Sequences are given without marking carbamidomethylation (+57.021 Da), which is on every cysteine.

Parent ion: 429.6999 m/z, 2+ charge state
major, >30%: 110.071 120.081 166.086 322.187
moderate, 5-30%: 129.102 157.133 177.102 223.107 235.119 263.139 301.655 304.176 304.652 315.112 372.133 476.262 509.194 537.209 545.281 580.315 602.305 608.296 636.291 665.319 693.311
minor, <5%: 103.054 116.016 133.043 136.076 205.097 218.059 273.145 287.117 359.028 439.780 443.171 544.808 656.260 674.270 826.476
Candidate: AIHPGCGF (very strong, 99%)
Modified residues: only the fixed ones
Formula: C38H55N11O10S
Intensity explained: 77%
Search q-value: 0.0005
Source protein: Methylcrotonoyl-CoA carboxylase subunit alpha, mitochondrial (MCCC1, Q96RQ3)
Location: 124-131
Taxon: Homo sapiens
Neutral mass: 857.385 Da
Marked peaks: {"H immonium": 110.071, "F immonium": 120.081, "C(cam) immonium": 133.043, "a(2)": 157.133, "y(1)": 166.086, "y(2)-18": 205.097, "GC internal": 218.059, "y(2)": 223.107, "HP internal": 235.119, "b(3)-18": 304.176, "PGC internal": 315.112, "b(3)": 322.187, "PGCG internal": 372.133, "b(5)": 476.262, "y(5)": 537.209, "a(6)": 608.296, "b(6)": 636.291, "a(7)": 665.319, "y(6)": 674.270, "b(7)": 693.311}

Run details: The origin of the sample is Homo sapiens. Sample conditions: material: prefrontal cortex, sarkosyl-insoluble filament extract; clinical group: FTLD-TDP type C; extract: sarkosyl-insoluble, chymotrypsin digest; fraction: 3. Enzymatic digestion was performed using chymotrypsin. Precursors were fragmented using HCD; instrument: Q Exactive Plus.